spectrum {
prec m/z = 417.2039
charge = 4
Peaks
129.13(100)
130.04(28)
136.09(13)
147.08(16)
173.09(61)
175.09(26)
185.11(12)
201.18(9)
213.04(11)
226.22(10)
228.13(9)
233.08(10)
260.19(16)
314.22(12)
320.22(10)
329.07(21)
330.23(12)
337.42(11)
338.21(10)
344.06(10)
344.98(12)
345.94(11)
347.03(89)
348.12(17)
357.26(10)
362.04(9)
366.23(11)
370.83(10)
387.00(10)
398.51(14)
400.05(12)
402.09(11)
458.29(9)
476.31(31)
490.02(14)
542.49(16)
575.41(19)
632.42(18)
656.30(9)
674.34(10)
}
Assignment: no reliable match

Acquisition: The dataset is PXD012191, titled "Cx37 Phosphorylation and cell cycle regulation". The sample was taken from Mus musculus. The instrument was Orbitrap Fusion Lumos. Fragment tolerance: 0.5 m/z.